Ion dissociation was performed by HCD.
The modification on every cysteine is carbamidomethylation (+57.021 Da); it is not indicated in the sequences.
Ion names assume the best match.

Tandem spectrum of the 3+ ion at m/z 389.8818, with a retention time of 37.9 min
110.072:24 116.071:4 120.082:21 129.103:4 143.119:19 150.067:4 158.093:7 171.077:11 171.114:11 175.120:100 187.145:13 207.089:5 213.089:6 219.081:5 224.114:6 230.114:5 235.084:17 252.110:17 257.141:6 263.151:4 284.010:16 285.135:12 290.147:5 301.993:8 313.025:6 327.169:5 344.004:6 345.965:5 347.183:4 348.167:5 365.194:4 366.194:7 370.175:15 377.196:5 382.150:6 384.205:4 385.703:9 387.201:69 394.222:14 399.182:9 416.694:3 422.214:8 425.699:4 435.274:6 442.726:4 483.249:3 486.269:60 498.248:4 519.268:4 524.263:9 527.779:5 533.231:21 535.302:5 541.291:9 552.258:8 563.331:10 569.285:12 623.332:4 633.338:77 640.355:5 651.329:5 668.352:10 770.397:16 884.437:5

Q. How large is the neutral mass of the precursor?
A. That works out to 1166.624 Da: (m/z − 1.00728) × 3.

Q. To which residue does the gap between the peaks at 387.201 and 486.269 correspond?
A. Taking the difference yields 99.068, in agreement with valine (V), residue mass 99.068.

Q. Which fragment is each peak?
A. {"175.120": "y1 +R", "290.147": "y2 +D", "387.201": "y3 +P", "486.269": "y4 +V", "633.338": "y5 +F", "770.397": "y6 +H", "385.703": "y6^2", "884.437": "y7 +N", "442.726": "y7^2", "527.779": "y9^2 +GL", "171.114": "b2 +LG", "535.302": "b5 +LNH", "158.093": "y1-NH3", "370.175": "y3-NH3", "519.268": "y9-NH3^2", "143.119": "a2", "384.205": "p-NH3^3", "213.089": "PD internal", "224.114": "NH-CO internal", "252.110": "NH internal", "257.141": "HF-CO internal", "285.135": "HF internal", "365.194": "LNH internal", "399.182": "NHF internal", "422.214": "GLNH internal", "498.248": "NHFV internal", "110.072": "immonium H", "120.082": "immonium F"}

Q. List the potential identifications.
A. {"LGLNHFVPDR": "99%"}

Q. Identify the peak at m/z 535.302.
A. The peak at m/z 535.302 belongs to b5, i.e. the first 5 residues (LGLNH), charge 1+.